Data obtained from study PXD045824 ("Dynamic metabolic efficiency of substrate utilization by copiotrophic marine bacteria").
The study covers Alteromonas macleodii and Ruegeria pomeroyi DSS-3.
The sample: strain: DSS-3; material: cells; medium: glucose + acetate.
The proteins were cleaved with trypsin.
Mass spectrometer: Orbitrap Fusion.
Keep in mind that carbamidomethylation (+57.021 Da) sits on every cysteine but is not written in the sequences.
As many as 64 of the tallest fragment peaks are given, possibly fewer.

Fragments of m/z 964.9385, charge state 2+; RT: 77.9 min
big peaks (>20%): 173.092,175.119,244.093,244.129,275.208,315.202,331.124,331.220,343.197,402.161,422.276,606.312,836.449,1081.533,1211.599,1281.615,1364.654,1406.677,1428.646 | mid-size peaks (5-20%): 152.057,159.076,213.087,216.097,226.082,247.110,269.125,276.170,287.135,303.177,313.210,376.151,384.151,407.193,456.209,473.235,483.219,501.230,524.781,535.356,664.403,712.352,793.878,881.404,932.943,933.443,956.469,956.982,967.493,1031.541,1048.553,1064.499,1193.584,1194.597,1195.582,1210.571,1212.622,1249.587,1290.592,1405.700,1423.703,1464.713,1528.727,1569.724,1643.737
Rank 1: ASQDVM(+15.99)AENMGDELFKK [0.99]
Mods: oxidation on M6 | Mass error: -1.6 ppm | Explained intensity: 35% | Cleavages seen: 13 of 16 | Organism: Ruegeria pomeroyi | Order not fixed by the main ion series: A1-S2, G11-D12
Annotation: 159.076 (b2) | 269.125 (b3-H2O) | 275.208 (y2) | 287.135 (b3) | 331.124 (SQD internal) | 384.151 (b4-H2O) | 402.161 (b4) | 422.276 (y3) | 473.235 (a5) | 483.219 (b5-H2O) | 501.230 (b5) | 535.356 (y4) | 664.403 (y5) | 836.449 (y7) | 932.943 (prec-CH4SO++) | 933.443 (prec-CH4SO++ isotope) | 967.493 (y8) | 1064.499 (y9-NH3) | 1081.533 (y9) | 1210.571 (y10) | 1281.615 (y11) | 1364.654 (y12-CH4SO) | 1428.646 (y12)